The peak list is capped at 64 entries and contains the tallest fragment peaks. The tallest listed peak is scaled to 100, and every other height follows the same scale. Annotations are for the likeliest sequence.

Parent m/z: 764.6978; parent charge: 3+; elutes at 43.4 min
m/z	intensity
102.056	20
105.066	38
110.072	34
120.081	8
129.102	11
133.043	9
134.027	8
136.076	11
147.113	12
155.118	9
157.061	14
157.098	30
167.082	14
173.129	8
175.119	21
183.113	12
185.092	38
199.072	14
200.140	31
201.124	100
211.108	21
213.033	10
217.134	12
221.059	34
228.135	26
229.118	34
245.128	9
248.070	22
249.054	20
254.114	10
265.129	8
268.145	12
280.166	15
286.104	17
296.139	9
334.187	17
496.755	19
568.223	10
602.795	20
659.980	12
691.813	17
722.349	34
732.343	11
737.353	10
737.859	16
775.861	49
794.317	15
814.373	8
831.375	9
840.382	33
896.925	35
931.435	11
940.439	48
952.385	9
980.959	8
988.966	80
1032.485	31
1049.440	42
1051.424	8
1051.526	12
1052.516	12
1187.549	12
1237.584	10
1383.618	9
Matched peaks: 201.124 (a2) | 988.966 (y17²⁺) | 775.861 (y13²⁺) | 940.439 (y16²⁺) | 185.092 (SP internal) | 896.925 (y15²⁺) | 229.118 (b2) | 840.382 (y14²⁺) | 1032.485 (y18²⁺) | 157.098 (SP-CO internal) | 248.070 (SC[Carbamidomethyl] internal) | 175.119 (y1) | 211.108 (b2-H2O) | 102.056 (imm E) | 602.795 (y10²⁺) | 496.755 (y8²⁺) | 167.082 (SP-H2O internal) | 1187.549 (y10-NH3) | 732.343 (y12²⁺) | 931.435 (y16-H2O²⁺) | 136.076 (imm Y) | 133.043 (imm C(cam)) | 831.375 (y14-H2O²⁺)
Proposed peptides:
* N[Deamidated]LSPSLESC[Carbamidomethyl]VPDRGQQYQGR - 75%
* NLSPSLESC[Carbamidomethyl]VPDRGQQYQGR as its M+1 isotope - 20%
Either deamidation, or the instrument picked a heavier isotope.
From protein: Prothrombin (F2, F7BFJ1); Organism: Equus caballus; Neutral mass: 2291.072 Da

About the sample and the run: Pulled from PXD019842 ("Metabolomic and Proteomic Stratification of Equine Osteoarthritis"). Taxon: Equus caballus. Conditions of this sample: material: synovial fluid; extract: ProteoMiner depleted. The digest was prepared with trypsin. Note that the instrument was Q Exactive.